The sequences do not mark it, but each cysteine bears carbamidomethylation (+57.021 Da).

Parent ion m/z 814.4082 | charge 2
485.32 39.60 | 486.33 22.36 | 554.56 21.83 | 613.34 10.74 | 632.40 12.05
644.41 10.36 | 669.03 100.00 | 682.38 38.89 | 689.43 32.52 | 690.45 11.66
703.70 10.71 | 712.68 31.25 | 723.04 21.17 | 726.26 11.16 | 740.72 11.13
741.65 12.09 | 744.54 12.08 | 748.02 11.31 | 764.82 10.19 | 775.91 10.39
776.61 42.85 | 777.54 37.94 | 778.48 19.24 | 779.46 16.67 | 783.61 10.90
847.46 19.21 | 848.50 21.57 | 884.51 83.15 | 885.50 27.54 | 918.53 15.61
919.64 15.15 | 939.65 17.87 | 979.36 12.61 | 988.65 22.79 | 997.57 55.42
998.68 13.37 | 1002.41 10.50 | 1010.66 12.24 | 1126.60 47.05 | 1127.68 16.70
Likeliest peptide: FGSPIELSDQHIER
Confidence: confident, 99%
Mods: none
Chemical formula: C71H110N20O24
Protein: Phospholipid-transporting ATPase NEO1 (NEO1, P40527)
Protein's organism: Saccharomyces cerevisiae
Order taken from the database: F1-G2, P4-I5, S8-D9, Q10-R14
Interpreted peaks: b6-18 = 613.34, y11(2+) = 669.03, y5 = 682.38, y12(2+) = 712.68, b7 = 744.54, y7 = 884.51, y7+i = 885.50, a9 = 918.53, y8 = 997.57, y8+i = 998.68, y9 = 1126.60, y9+i = 1127.68

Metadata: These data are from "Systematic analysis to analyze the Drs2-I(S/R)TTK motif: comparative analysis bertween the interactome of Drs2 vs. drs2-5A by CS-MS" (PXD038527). The sample comes from Saccharomyces cerevisiae. The study examines which proteins bind the ISTTK motif in the N-terminal tail of the yeast flippase Drs2. GFP pull-downs after in vivo DSSO crosslinking compare the interactome of Drs2-GFP with that of the drs2-5A-GFP mutant (ISTTK replaced by AAAAA). The sample: material: cells; treatment: DSSO crosslinking 2.5 mM; extract: GFP-Trap pull-down. The protease used was trypsin. Spectra were acquired by CID fragmentation; the instrument was LTQ Orbitrap Velos. Expect fragment mass errors of up to 0.5 m/z.